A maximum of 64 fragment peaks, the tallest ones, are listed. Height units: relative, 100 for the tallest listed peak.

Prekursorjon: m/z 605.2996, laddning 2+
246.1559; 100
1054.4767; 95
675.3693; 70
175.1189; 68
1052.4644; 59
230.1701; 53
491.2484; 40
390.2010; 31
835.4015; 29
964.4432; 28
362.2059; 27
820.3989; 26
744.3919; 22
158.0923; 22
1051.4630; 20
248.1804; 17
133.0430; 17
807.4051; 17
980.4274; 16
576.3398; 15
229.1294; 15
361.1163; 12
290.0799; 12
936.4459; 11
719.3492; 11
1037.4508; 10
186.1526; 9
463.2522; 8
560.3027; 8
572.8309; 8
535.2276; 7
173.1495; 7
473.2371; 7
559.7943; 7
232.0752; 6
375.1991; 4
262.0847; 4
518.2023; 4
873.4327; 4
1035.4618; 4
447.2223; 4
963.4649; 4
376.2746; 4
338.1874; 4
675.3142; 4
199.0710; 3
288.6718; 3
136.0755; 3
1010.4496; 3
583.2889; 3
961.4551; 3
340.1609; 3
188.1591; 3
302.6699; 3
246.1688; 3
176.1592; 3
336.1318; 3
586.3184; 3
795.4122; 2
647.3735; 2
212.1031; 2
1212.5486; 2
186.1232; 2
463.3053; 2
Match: [TMT6plex]-C[Carbamidomethyl]TLAC[Carbamidomethyl]EAR
P(correct): 99%
Runners-up: n/a
Modified residues: a TMT 6/10/11-plex tag on the N-terminus, carbamidomethylation on C1 and carbamidomethylation on C5 | Chemical formula: C45[13C]4H85N14[15N]O16S2 | Monoisotopic mass: 1208.5845 Da | Mass error: +0.1 ppm | Intensity explained: 65% | Cleavages seen: 6 of 7 | Taxon: Homo sapiens | Order taken from the database: L3-A4
Annotated peaks:
246.1559; 100 = y2
1054.4767; 95 = unknown
675.3693; 70 = b4
175.1189; 68 = y1
1052.4644; 59 = unknown
230.1701; 53 = tag ion
491.2484; 40 = b2
390.2010; 31 = b1
835.4015; 29 = b5
964.4432; 28 = b6
362.2059; 27 = a1
820.3989; 26 = y7
744.3919; 22 = unknown
158.0923; 22 = y1-NH3
1051.4630; 20 = unknown
248.1804; 17 = unknown
133.0430; 17 = Imm-C(cam)
807.4051; 17 = a5
980.4274; 16 = unknown
576.3398; 15 = a3
229.1294; 15 = y2-NH3
361.1163; 12 = internal AC[Carbamidomethyl]E
290.0799; 12 = internal C[Carbamidomethyl]E
936.4459; 11 = a6
719.3492; 11 = y6
1037.4508; 10 = unknown
186.1526; 9 = unknown
463.2522; 8 = a2
560.3027; 8 = unknown
572.8309; 8 = unknown
535.2276; 7 = y4
173.1495; 7 = unknown
473.2371; 7 = b2-H2O
559.7943; 7 = unknown
232.0752; 6 = internal AC[Carbamidomethyl]
375.1991; 4 = y3
262.0847; 4 = internal C[Carbamidomethyl]E-CO
518.2023; 4 = y4-NH3
873.4327; 4 = unknown
1035.4618; 4 = unknown
447.2223; 4 = unknown
963.4649; 4 = unknown
376.2746; 4 = unknown
338.1874; 4 = unknown
675.3142; 4 = unknown
199.0710; 3 = unknown
288.6718; 3 = unknown
136.0755; 3 = unknown
1010.4496; 3 = unknown
583.2889; 3 = unknown
961.4551; 3 = unknown
340.1609; 3 = unknown
188.1591; 3 = unknown
302.6699; 3 = unknown
246.1688; 3 = unknown
176.1592; 3 = unknown
336.1318; 3 = unknown
586.3184; 3 = b3-H2O
795.4122; 2 = unknown
647.3735; 2 = a4
212.1031; 2 = unknown
1212.5486; 2 = unknown
186.1232; 2 = unknown
463.3053; 2 = unknown

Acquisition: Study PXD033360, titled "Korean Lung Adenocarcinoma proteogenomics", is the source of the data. The origin of the sample is Homo sapiens. Conditions of this sample: material: lung tissue; clinical group: never-smoker lung adenocarcinoma without EGFR or ALK alteration; extract: tryptic peptides, high-pH reversed-phase fraction, global proteome; fraction: 4. The protein sample was treated with trypsin for digestion. The measurements used Q Exactive as the mass spectrometer and HCD for fragmentation.